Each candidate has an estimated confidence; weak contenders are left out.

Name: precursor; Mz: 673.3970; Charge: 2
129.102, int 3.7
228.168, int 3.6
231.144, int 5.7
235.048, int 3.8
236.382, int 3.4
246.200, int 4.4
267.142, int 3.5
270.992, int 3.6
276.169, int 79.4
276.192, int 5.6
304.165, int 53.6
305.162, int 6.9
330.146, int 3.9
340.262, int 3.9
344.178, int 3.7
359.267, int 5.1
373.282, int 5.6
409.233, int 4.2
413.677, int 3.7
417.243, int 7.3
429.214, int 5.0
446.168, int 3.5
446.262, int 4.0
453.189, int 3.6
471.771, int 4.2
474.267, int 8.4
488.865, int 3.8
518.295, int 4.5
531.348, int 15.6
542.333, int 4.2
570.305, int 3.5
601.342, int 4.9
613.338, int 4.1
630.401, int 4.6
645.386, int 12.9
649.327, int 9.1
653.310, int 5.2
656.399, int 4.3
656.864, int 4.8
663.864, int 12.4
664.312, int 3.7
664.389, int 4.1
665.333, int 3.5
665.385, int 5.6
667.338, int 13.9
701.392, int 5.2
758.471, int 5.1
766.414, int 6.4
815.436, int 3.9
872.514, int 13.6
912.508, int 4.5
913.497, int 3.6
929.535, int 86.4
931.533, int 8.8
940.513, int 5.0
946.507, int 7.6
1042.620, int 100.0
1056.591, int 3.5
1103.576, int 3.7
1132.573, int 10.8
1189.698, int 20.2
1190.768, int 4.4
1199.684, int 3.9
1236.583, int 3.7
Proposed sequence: [Carbamidomethyl]-VFIGNLNTAIVK - more likely than not, 80%
Neutral mass: 1344.779 Da
Ion assignments: a1 = 129.10, y2-H2O = 228.17, a2 = 276.17, b2 = 304.17, y3 = 359.27, b3 = 417.24, b4 = 474.27, y5 = 531.35, b5-H2O = 570.31, y6 = 645.39, precursor-H2O(2+) = 664.39, b6 = 701.39, y7 = 758.47, b7 = 815.44, y8 = 872.51, y9-NH3 = 912.51, y9 = 929.54, y10 = 1042.62, y11 = 1189.70, b11 = 1199.68

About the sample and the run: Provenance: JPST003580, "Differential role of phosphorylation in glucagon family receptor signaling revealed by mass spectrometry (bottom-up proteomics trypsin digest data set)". Species of origin: Homo sapiens. Sample details: strain: FreeStyle 293-F; material: cells; treatment: vehicle (DMSO); time: 10 min. Proteolysis: trypsin.